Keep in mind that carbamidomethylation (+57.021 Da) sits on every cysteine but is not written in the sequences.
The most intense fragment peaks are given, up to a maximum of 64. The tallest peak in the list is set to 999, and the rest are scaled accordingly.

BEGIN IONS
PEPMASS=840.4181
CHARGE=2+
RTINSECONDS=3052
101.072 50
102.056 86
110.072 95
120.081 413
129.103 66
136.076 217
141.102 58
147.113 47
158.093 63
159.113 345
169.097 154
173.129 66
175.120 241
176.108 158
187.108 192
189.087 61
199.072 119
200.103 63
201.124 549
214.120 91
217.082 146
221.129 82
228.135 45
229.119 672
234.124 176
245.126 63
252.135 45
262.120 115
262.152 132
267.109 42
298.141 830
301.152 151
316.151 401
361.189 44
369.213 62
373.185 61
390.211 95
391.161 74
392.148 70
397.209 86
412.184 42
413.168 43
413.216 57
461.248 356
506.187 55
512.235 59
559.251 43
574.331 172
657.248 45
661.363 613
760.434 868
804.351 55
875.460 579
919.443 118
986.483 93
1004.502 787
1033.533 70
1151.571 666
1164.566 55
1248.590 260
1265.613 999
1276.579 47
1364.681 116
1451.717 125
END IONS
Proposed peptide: VESVNFEDVSIAQSR
Probability correct: 99%
Next best: none close
Modifications: none
Formula: C71H114N20O27
Calculated monoisotopic mass: 1678.8162 Da
Mass error: +3.2 ppm
Share of listed intensity explained: 88%
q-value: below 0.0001
Source protein: Transcription termination factor Rho (rho, A0AA87NL78)
Precursor neutral mass: 1678.822 Da
Order not shown by the fragments: V1-E2
Annotation:
y11: 1265.613
y7: 760.434
b3-H2O: 298.141
y9: 1004.502
b2: 229.119
y10: 1151.571
y6: 661.363
y8: 875.460
a2: 201.124
imm F: 120.081
b3: 316.151
y4: 461.248
int. SV-CO: 159.113
y11-NH3: 1248.590
y1: 175.120
int. SV: 187.108
int. NF-CO: 234.124
y5: 574.331
int. SV-H2O: 169.097
int. SVN: 301.152
int. ES: 217.082
y2: 262.152
y13: 1451.717
int. ES-H2O: 199.072
y12: 1364.681
int. NF: 262.120
y3: 390.211
y9-H2O: 986.483
int. VN: 214.120
imm E: 102.056
b4-H2O: 397.209
int. NFE: 391.161
int. FED: 392.148
y1-NH3: 158.093
y2-NH3: 245.126
int. AQ: 200.103
int. ES-CO: 189.087
y3-NH3: 373.185
b5-NH3: 512.235
int. NFED: 506.187
imm Q: 101.072
int. VNF: 361.189

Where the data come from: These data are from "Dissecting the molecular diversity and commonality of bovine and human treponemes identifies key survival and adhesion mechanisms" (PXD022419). Recorded for this sample: material: cell pellet. Proteins were digested with trypsin. Source instrument: Q Exactive.